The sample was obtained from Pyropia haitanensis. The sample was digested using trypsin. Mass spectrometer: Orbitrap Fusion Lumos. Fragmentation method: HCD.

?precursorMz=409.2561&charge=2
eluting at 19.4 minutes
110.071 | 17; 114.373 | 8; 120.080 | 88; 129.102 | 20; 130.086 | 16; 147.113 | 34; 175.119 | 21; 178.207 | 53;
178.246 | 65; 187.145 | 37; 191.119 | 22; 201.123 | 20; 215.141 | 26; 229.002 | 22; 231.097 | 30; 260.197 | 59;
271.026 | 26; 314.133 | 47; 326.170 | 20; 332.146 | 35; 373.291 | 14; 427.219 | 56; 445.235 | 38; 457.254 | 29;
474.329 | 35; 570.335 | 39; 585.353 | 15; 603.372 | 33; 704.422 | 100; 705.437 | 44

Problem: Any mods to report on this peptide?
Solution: None.

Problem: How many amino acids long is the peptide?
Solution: It has 7 residues.

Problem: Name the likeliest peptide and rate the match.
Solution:
1) ITETIIK, probability 99%

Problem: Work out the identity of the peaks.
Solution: 129.102 y1-H2O, 130.086 y1-NH3, 147.113 y1, 187.145 a2, 215.141 b2, 231.097 int. TE, 260.197 y2, 314.133 int. TET-H2O, 326.170 b3-H2O, 332.146 int. TET, 427.219 b4-H2O, 445.235 b4, 474.329 y4, 585.353 y5-H2O, 603.372 y5, 704.422 y6

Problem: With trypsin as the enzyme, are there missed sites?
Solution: No, none.

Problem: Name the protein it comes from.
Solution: Nitrogen regulatory protein PII (glnB, M9PRR2), residues 73 to 79.

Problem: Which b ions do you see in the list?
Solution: b2 and b4.